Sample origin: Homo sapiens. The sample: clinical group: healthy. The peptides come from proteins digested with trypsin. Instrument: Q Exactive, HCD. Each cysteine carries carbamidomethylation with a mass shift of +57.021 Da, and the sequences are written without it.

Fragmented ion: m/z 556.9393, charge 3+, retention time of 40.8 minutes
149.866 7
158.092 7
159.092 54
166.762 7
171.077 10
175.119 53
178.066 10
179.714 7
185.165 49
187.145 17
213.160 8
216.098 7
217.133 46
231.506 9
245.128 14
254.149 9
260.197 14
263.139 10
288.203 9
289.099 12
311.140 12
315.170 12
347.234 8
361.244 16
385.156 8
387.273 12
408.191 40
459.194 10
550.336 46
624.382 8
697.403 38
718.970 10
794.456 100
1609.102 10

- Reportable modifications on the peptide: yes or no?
  Modifications to report: none.

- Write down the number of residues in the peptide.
  13 residues long.

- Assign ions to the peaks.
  {"175.119": "y1", "288.203": "y2", "387.273": "y3", "550.336": "y4", "697.403": "y5", "794.456": "y6", "216.098": "b2", "459.194": "b4", "158.092": "y1-NH3", "185.165": "int. VL-CO", "213.160": "int. VL", "217.133": "int. PF-CO", "245.128": "int. PF", "263.139": "int. YV", "289.099": "int. QC", "311.140": "int. FY", "408.191": "int. PFY", "159.092": "Imm-W"}

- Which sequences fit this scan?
  QSWGQCQPFYVLR
Estimated confidence: 0.99

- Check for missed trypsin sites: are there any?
  No missed cleavages.

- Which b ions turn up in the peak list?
  b2 and b4.